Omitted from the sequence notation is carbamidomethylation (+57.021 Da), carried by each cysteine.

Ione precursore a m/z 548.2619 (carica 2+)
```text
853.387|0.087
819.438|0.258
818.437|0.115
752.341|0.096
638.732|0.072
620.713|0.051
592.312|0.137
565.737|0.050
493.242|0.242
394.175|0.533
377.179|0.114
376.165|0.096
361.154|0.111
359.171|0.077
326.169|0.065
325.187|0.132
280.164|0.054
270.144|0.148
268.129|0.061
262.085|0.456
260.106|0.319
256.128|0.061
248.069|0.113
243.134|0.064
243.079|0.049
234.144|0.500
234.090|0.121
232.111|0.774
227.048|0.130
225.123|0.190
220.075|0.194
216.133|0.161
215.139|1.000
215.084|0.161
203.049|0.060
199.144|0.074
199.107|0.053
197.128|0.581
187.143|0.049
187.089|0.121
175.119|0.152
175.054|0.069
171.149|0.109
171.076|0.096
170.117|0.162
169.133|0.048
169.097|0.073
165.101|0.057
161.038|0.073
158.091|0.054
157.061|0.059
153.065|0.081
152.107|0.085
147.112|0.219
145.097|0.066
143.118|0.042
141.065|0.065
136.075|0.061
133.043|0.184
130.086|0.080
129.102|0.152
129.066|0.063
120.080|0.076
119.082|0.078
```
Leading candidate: ELTCVVCSK
Estimated confidence: weak
Not ruled out: EITCVVCSK - weak
Peak labels (first sequence):
m/z 147.112: y_1
m/z 234.144: y_2
m/z 394.175: y_3
m/z 493.242: y_4
m/z 592.312: y_5
m/z 752.341: y_6
m/z 853.387: y_7
m/z 243.134: b_2
m/z 129.102: y_1-H2O
m/z 130.086: y_1-NH3
m/z 216.133: y_2-H2O
m/z 376.165: y_3-H2O
m/z 225.123: b_2-H2O
m/z 326.169: b_3-H2O
m/z 215.139: a_2
m/z 359.171: internal-CVV
m/z 361.154: internal-TCV
m/z 133.043: Imm-C(cam)

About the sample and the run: Sample organism: Mytilus galloprovincialis. Sample conditions: material: digestive gland. The protease used was trypsin. Which instrument? LTQ Orbitrap Velos.